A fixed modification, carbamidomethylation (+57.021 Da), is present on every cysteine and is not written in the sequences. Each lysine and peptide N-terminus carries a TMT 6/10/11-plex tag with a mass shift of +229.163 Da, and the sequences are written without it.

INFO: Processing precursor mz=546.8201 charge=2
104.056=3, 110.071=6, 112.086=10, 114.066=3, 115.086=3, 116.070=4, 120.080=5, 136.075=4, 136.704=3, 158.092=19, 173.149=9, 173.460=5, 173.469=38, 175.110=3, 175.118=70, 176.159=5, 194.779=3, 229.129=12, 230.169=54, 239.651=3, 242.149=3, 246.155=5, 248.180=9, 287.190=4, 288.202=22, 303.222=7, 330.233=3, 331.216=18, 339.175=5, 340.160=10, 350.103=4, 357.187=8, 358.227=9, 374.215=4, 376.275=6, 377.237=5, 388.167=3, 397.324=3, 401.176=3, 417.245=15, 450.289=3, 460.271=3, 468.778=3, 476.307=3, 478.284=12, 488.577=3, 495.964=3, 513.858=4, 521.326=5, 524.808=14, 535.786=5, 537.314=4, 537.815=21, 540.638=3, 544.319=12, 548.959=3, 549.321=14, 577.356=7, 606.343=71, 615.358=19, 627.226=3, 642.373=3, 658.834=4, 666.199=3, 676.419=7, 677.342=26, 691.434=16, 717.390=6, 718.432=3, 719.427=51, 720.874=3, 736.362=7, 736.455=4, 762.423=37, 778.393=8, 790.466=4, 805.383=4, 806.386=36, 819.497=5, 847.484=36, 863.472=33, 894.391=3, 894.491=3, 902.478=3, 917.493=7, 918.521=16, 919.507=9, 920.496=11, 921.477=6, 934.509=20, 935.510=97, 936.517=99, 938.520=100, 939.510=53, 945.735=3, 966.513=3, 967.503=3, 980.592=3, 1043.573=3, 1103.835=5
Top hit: TFAGIQAR 99%
Modified residues: only the fixed ones | Monoisotopic mass: 1091.6290 Da | Share of listed intensity explained: 39% | Backbone bonds with an ion: 7 of 7 | Protein: Ubiquinone biosynthesis monooxygenase-like protein (CTHT_0057100, G0SCG2) | Species: Chaetomium thermophilum | Residues whose order the peaks leave open: none
Peak assignments:
mz,ion
606.34,b4
175.12,y1
230.17,whole tag
719.43,b5
762.42,y7
847.48,b6
537.82,precursor-H2O++
158.09,y1-NH3
615.36,y6
331.22,b1
691.43,a5
918.52,b7
549.32,b3
229.13,y2-NH3
544.32,y5
478.28,b2
112.09,R-NH3 immonium
357.19,y3-NH3
303.22,a1
246.16,y2
521.33,a3
120.08,F immonium
374.22,y3
450.29,a2
460.27,b2-H2O
242.15,AGI internal
Further peaks fit a co-eluting peptide: FVTVNER, charge 2, m/z 547.31; its peaks: b2 476.31, b3 577.36, b4 676.42, y6 717.39, b5 790.47, b6 919.51

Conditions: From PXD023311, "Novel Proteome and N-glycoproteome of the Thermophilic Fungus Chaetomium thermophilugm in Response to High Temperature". Source organism: Thermochaetoides thermophila. The sample: strain: CGMCC 3.17990; material: mycelium; medium: CCM medium; time: 3 days growth; temperature: 30, 50 and 55 °C mixed in one TMT set; fraction: 8. Digestion enzyme: trypsin. Instrument = Q Exactive Plus; fragmentation = HCD.